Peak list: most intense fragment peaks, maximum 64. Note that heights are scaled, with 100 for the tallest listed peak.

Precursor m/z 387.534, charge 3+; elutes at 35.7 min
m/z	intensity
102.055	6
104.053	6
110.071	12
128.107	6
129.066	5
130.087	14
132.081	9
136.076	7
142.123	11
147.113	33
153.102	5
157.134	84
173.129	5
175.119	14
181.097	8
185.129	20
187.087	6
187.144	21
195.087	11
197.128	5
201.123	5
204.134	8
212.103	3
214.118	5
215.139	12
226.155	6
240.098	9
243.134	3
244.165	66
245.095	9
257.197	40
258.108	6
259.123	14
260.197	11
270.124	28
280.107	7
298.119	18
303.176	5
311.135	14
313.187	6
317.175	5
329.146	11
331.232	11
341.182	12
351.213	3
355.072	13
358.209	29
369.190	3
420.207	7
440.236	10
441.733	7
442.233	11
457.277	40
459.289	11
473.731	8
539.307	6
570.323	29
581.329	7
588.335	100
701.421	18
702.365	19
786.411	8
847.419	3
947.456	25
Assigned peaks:
- 175.119: y1
- 303.176: y2
- 440.236: y3
- 539.307: y4
- 702.365: y5
- 473.731: y7^2+
- 215.139: b2
- 441.733: y7-CH4SO^2+
- 197.128: b2-H2O
- 187.144: a2
- 104.053: Imm-M
- 110.071: Imm-H
- 136.076: Imm-Y
Candidate peptides:
#1 ITPM[Oxidation]YVHQR, probable, 90%
Modified residues: oxidation on M4
Matched intensity: 14%
Bond coverage: 6 of 8
Species: Drosophila melanogaster
Neutral mass: 1159.580 Da
Order not shown by the fragments: I1-T2, P3-M4

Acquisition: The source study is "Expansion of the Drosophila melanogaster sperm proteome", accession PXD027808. Sample species: Drosophila melanogaster. Recorded for this sample: strain: w1118; material: sperm from seminal vesicles; time: 7 days old; medium: cornmeal medium. The proteins underwent trypsin digestion. Mass spectrometer: Q Exactive.